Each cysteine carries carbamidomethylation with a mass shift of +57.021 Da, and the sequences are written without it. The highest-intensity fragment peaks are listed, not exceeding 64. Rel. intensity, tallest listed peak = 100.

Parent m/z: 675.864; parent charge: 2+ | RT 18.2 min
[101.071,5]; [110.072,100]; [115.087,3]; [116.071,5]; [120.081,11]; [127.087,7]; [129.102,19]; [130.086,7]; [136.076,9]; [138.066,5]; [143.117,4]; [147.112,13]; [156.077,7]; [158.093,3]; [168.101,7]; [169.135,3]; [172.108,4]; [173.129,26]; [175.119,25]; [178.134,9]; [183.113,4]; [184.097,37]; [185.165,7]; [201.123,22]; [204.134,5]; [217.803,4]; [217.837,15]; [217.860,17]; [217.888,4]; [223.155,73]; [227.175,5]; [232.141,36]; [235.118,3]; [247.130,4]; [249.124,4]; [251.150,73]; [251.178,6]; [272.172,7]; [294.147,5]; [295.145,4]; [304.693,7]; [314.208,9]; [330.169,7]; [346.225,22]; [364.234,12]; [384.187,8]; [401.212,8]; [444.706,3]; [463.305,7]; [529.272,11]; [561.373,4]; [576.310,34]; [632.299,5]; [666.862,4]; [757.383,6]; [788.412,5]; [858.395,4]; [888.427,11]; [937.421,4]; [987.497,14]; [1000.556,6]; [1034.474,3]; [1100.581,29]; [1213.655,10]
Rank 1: HLLVMK[Succinyl]GAPER [firm, 99%]
PTMs: succinylation on K6
Chemical formula: C59H99N17O17S
Share of listed intensity explained: 50%
Bonds covered: 8 of 10
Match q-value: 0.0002
Precursor neutral mass: 1349.713 Da
Residues the ladder does not order: G7-A8, P9-E10
Peak assignments:
m/z 175.119: y1
m/z 401.212: y3
m/z 529.272: y5
m/z 757.383: y6
m/z 888.427: y7
m/z 987.497: y8
m/z 1100.581: y9
m/z 1213.655: y10
m/z 251.150: b2
m/z 364.234: b3
m/z 463.305: b4
m/z 158.093: y1-NH3
m/z 384.187: y3-NH3
m/z 346.225: b3-H2O
m/z 223.155: a2
m/z 666.862: precursor-H2O^2
m/z 227.175: internal LL
m/z 110.072: immonium H

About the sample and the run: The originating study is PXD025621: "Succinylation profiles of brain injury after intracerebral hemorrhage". The sample is from Mus musculus. Sample conditions: strain: C57BL/6; material: brain tissue; treatment: sham (saline injection); time: 3 days after surgery; extract: succinyllysine-enriched peptides. The sample was digested using trypsin. Instrument: Q Exactive HF (fragmentation by HCD).